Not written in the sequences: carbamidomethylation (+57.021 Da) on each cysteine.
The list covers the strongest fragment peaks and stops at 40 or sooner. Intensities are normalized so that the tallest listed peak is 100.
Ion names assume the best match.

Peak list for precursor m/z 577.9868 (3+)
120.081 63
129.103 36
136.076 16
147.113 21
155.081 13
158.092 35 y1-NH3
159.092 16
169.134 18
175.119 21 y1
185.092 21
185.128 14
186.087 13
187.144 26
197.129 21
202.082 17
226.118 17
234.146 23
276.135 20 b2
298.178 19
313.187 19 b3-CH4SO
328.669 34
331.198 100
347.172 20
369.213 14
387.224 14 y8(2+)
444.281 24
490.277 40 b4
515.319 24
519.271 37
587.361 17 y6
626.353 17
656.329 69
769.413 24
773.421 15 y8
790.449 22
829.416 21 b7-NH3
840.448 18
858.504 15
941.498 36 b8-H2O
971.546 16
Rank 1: M(+15.99)KTIDQLLADGVAGKR
Chance of being right: 0.90
Explained intensity: 23% | Observed mass: 1730.939 Da | Order not shown by the fragments: M1-K2, T3-I4, D5-L8, A9-D10, G11-K15

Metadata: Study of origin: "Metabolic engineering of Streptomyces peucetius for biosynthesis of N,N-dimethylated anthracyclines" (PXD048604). Sample origin: Streptomyces peucetius subsp. caesius. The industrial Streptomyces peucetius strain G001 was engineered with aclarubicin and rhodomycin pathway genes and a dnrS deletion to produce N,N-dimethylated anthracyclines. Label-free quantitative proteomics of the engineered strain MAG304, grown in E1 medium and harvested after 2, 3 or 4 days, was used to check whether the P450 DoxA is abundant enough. Digested with trypsin. Spectra from Q Exactive HF, fragmentation method HCD.